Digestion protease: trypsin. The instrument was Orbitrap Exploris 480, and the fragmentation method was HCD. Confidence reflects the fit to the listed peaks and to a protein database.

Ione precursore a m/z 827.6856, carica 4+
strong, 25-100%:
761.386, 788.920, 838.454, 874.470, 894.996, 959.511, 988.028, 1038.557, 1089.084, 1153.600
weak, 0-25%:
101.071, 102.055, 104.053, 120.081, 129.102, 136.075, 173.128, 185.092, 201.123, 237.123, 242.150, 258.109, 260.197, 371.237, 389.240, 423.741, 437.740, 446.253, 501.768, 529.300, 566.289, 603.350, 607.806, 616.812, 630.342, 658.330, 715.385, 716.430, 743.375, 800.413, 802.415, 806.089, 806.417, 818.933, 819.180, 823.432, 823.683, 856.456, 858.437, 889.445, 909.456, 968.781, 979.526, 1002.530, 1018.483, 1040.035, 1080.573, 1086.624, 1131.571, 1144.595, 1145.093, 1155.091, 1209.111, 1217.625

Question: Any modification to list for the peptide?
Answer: No, none.

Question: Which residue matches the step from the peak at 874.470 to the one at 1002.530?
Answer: The spacing of 128.060 matches glutamine (Q), whose residue mass is 128.059.

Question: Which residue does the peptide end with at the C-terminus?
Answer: The residue is lysine (K).

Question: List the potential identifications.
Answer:
* ISEKATMLQETTGELVFEVDRDANKIEIK, 99%

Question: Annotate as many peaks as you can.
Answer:
- immonium Q, 101.071
- immonium E, 102.055
- immonium M, 104.053
- immonium F, 120.081
- y1-H2O, 129.102
- a2, 173.128
- b2, 201.123
- internal LQ, 242.150
- internal QE, 258.109
- y2, 260.197
- y3, 389.240
- b8^2+, 437.740
- b9^2+, 501.768
- b5, 529.300
- b10^2+, 566.289
- b11-H2O^2+, 607.806
- b11^2+, 616.812
- b6, 630.342
- b12-H2O^2+, 658.330
- y12^2+, 715.385
- b7-H2O, 743.375
- b7, 761.386
- y13^2+, 788.920
- precursor-NH3^4+, 823.432
- precursor-NH3^4+ isotope, 823.683
- y14^2+, 838.454
- b8-H2O, 856.456
- b8, 874.470
- y15^2+, 894.996
- y16^2+, 959.511
- y17^2+, 988.028
- b9, 1002.530
- y18^2+, 1038.557
- y9, 1086.624
- y19^2+, 1089.084
- b10, 1131.571
- y20-H2O^2+, 1144.595
- y20-NH3^2+, 1145.093
- y20^2+, 1153.600
- y21-NH3^2+, 1209.111
- y21^2+, 1217.625

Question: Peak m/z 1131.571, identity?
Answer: The ion at m/z 1131.571 is b10, corresponding to the first 10 residues (ISEKATMLQE), charge 1+.

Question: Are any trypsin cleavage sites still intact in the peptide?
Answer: 3 found, after K4, R21 and K25.

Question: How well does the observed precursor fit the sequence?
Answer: Calculated m/z: 827.6827; error: +3.5 ppm.

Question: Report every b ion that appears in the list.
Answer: b2, b5, b6, b7, b8, b9, b10 and b11.